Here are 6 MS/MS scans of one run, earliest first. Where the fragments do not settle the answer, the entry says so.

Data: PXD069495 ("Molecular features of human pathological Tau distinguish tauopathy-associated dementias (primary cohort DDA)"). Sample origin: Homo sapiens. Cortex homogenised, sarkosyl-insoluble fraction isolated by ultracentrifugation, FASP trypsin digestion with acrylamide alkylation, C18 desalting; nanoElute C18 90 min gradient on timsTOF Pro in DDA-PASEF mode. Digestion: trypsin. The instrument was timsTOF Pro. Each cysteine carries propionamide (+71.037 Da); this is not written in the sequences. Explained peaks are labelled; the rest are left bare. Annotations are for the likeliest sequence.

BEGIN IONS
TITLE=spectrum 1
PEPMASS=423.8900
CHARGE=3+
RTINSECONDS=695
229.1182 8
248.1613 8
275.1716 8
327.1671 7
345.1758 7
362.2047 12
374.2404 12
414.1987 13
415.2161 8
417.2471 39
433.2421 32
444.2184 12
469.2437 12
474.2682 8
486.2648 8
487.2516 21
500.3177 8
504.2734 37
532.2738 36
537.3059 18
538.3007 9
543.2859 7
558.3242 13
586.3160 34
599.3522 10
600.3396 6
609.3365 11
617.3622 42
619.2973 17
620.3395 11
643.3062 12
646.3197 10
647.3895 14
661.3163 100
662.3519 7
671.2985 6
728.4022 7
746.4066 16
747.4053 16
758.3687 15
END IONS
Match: SGFSSISVSRSR 35%

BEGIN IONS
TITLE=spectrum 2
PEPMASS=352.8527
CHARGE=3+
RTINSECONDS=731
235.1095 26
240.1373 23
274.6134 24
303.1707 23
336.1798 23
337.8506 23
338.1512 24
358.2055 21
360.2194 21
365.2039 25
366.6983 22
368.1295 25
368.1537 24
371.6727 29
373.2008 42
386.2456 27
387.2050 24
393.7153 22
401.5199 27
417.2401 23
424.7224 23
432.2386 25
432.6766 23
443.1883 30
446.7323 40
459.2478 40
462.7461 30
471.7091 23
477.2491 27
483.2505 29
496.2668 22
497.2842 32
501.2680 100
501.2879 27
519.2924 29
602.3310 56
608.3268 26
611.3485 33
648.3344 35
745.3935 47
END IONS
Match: none found

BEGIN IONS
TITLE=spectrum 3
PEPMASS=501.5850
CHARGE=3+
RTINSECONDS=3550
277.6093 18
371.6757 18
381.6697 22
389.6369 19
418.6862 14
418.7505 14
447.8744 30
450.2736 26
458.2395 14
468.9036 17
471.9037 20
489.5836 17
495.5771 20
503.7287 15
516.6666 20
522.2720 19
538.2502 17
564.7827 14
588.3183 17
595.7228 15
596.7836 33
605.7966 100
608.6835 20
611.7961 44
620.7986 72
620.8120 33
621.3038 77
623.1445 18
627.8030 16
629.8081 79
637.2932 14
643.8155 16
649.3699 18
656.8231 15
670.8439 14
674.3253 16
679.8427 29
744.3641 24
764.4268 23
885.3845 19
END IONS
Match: no reliable match

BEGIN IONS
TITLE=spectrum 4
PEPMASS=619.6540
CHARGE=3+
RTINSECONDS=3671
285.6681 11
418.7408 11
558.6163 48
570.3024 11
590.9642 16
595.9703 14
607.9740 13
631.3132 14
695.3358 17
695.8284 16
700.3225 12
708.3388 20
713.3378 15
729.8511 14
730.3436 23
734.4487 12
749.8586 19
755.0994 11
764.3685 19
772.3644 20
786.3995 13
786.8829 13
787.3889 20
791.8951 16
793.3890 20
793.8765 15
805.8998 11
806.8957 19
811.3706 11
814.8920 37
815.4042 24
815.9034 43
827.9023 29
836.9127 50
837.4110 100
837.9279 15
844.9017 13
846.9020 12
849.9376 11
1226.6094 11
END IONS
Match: no reliable match

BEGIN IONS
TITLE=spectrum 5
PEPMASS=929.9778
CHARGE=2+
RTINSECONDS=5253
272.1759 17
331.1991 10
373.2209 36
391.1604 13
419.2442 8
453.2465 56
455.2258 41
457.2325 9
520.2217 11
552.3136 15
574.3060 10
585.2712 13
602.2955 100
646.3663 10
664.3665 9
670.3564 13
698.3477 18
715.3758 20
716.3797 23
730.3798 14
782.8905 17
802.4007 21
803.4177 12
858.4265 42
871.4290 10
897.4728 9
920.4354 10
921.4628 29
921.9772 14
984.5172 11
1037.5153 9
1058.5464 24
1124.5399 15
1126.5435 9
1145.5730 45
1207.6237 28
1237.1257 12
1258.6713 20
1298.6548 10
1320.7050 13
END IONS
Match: unknown

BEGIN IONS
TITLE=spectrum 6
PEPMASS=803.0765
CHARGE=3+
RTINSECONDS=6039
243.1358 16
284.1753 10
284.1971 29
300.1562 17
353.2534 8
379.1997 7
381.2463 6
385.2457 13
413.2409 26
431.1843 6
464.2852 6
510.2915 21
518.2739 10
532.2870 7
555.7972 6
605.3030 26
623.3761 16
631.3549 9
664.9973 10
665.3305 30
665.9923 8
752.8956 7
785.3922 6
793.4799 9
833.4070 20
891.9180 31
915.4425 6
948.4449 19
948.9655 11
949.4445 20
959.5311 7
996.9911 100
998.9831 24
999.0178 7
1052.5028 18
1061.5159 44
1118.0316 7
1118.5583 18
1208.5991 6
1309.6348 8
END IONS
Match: no reliable match
A peptide near this m/z would explain some peaks: GLLEPLGLECTFIDDISAYHK, charge 3, m/z 802.41; its peaks: 284.1971: b_3, 413.2409: b_4, 510.2915: b_5, 518.2739: y_4, 605.3030: y_5, 623.3761: b_6, 793.4799: b_8, 948.4449: y_8, 1208.5991: y_10, 1309.6348: y_11